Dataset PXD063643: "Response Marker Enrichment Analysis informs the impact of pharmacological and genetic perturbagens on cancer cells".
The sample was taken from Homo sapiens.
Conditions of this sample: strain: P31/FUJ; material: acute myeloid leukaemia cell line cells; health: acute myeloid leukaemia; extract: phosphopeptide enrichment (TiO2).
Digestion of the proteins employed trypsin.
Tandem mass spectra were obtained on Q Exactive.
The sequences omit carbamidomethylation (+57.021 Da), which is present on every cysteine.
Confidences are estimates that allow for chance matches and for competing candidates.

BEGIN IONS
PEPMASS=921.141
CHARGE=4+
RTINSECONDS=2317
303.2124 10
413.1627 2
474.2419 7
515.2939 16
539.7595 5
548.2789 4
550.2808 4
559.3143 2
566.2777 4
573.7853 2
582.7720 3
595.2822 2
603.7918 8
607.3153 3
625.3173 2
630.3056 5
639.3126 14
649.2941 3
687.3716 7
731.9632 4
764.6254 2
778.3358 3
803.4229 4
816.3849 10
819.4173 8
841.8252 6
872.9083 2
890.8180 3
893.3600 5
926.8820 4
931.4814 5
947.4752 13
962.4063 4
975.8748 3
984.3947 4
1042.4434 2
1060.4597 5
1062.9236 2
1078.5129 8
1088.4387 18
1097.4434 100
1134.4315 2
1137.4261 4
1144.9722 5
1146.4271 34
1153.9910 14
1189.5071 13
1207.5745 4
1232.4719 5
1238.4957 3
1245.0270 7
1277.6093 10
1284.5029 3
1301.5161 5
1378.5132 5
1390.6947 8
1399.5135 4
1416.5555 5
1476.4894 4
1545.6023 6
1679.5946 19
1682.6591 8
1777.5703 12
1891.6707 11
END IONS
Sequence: MLPHAPGVQM[+15.9949]QAIPEDAVHEDS[+79.9663]GDEDGEDPDKR - 0.55; alternatively M[+15.9949]LPHAPGVQMQAIPEDAVHEDS[+79.9663]GDEDGEDPDKR - 0.40
Protein match: Histone deacetylase 2 (HDAC2, Q92769); Protein's organism: Homo sapiens
Fragment annotation (best match): 303.2124: y2, 515.2939: y4, 816.3849: y7, 1060.4597: y9, 1399.5135: y12, 890.8180: y15^2+, 975.8748: y17^2+, 1146.4271: y20^2+, 764.6254: y20^3+, 1238.4957: y22^2+, 550.2808: b5, 803.4229: b8, 931.4814: b9, 1078.5129: b10, 539.7595: b10^2+, 603.7918: b11^2+, 1277.6093: b12, 639.3126: b12^2+, 1390.6947: b13, 1042.4434: y9-H2O, 1301.5161: y12-H3PO4, 1416.5555: y13-H3PO4, 1545.6023: y14-H3PO4, 1682.6591: y15-H3PO4, 841.8252: y15-H3PO4^2+, 926.8820: y17-H3PO4^2+, 984.3947: y18-H3PO4^2+, 1097.4434: y20-H3PO4^2+, 1137.4261: y20-H2O^2+, 1153.9910: y21-H3PO4^2+, 1189.5071: y22-H3PO4^2+, 595.2822: b11-NH3^2+, 630.3056: b12-H2O^2+, 1245.0270: b23-H2O^2+, 649.2941: internal PEDAVH